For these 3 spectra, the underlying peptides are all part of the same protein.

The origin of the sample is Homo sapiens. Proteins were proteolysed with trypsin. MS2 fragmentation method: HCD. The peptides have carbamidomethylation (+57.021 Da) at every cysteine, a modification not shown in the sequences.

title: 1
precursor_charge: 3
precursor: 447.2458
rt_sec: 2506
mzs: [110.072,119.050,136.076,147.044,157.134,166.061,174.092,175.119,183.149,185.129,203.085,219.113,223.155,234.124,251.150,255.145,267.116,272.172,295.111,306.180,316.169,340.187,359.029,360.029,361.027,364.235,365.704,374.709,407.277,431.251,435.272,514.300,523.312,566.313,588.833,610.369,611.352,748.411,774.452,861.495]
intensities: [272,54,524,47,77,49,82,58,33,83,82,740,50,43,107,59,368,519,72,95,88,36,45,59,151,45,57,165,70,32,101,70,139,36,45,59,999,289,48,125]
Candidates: {"YMAIIHPLQ[Deamidated]PR": "firm"}
Annotation: {"611.352": "y5", "136.076": "immonium Y", "272.172": "y2", "267.116": "a2", "748.411": "y6", "110.072": "immonium H", "374.709": "y6++", "523.312": "y9++", "861.495": "y7", "251.150": "int IH", "435.272": "int AIIH", "306.180": "y5++", "316.169": "int MAI", "185.129": "int AI", "203.085": "int MA", "157.134": "int AI-CO", "295.111": "b2", "514.300": "y4", "255.145": "y2-NH3", "175.119": "y1", "223.155": "int IH-CO", "588.833": "y10++", "364.235": "int IIH", "340.187": "int PLQ[Deamidated]", "431.251": "y7++"}

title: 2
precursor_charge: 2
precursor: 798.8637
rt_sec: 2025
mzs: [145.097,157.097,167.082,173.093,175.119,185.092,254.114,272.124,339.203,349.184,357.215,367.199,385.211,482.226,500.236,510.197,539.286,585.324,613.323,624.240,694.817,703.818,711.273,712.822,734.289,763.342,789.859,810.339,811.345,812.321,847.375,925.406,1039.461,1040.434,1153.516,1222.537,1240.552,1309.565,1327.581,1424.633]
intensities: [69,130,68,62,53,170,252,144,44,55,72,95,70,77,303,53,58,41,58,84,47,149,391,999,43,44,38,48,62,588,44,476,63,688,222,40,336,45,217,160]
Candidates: {"ATPSSLDLTSN[Deamidated]CSSR": "firm"}
Annotation: {"712.822": "y13++", "1040.434": "y9", "812.321": "y7", "925.406": "y8", "711.273": "y6", "1240.552": "y11", "500.236": "int PSSLD", "254.114": "int PSS-H2O", "1153.516": "y10", "1327.581": "y12", "185.092": "int PS", "1424.633": "y13", "703.818": "y13-H2O++", "272.124": "int PSS", "157.097": "int PS-CO", "624.240": "y5", "385.211": "int PSSL", "145.097": "a2", "167.082": "int PS-H2O", "173.093": "b2", "539.286": "b6-H2O", "613.323": "int PSSLDL", "349.184": "y3", "175.119": "y1", "1309.565": "y12-H2O", "763.342": "y14++", "1222.537": "y11-H2O", "789.859": "parent-H2O++"}

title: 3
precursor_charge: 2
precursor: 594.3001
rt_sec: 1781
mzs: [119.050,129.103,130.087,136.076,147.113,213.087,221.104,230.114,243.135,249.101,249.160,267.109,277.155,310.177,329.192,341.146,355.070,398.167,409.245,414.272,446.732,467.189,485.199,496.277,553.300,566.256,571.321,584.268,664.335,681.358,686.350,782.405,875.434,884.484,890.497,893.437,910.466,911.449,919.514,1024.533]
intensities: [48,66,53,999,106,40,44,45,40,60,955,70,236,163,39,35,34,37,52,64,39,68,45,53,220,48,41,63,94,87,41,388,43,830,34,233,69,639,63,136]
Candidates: {"YLQ[Deamidated]TQGSVYK": "firm"}
Annotation: {"136.076": "immonium Y", "249.160": "a2", "911.449": "y8", "782.405": "y7", "277.155": "b2", "893.437": "y8-H2O", "553.300": "y5", "310.177": "y2", "1024.533": "y9", "147.113": "y1", "664.335": "y6-NH3", "681.358": "y6", "129.103": "y1-H2O", "496.277": "y4", "130.087": "y1-NH3", "409.245": "y3", "230.114": "int TQ", "243.135": "int LQ[Deamidated]"}

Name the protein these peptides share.
Substance-P receptor (TACR1, P25103).

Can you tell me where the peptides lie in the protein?
YMAIIHPLQPR (131-141), YLQTQGSVYK (341-350), ATPSSLDLTSNCSSR (375-389).

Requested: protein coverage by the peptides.
That is 36 of 407 residues, so 9%.